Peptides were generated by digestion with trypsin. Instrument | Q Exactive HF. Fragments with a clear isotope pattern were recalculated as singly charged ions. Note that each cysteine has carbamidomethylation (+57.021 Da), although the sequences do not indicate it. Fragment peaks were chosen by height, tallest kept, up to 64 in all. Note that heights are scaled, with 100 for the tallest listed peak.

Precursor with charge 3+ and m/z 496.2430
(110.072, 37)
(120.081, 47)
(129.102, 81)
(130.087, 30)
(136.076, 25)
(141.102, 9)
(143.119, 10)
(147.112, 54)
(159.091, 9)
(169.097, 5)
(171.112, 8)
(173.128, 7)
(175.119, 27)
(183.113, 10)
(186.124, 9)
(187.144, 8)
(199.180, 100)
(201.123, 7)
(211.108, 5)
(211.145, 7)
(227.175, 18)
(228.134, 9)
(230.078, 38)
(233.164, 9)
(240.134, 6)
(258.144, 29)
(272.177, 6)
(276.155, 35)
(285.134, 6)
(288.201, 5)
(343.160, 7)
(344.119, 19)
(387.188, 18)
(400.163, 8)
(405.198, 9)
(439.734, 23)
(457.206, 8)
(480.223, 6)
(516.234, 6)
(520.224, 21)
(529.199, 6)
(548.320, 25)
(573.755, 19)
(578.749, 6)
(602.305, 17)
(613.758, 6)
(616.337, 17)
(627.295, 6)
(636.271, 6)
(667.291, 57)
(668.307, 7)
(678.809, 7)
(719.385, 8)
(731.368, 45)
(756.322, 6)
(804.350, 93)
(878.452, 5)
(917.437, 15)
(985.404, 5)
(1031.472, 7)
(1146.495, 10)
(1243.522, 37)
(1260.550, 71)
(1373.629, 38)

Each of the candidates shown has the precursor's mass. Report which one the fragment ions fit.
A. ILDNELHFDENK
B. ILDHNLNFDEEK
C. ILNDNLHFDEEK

C: ILNDNLHFDEEK.

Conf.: 0.99
Assignments: 110.072 (imm. H) | 120.081 (imm. F) | 129.102 (y1-18) | 130.087 (y1-17) | 147.112 (y1) | 199.180 (a2) | 227.175 (b2) | 228.134 (internal LN) | 230.078 (internal ND) | 258.144 (y2-18) | 276.155 (y2) | 285.134 (internal HF) | 343.160 (internal LND) | 344.119 (internal NDN) | 387.188 (y3-18) | 400.163 (internal HFD) | 405.198 (y3) | 457.206 (internal LNDN) | 516.234 (y8^2) | 520.224 (y4) | 529.199 (internal HFDE) | 573.755 (y9^2) | 667.291 (y5) | 678.809 (y11-17^2) | 804.350 (y6) | 917.437 (y7) | 1031.472 (y8) | 1146.495 (y9) | 1243.522 (y10-17) | 1260.550 (y10) | 1373.629 (y11)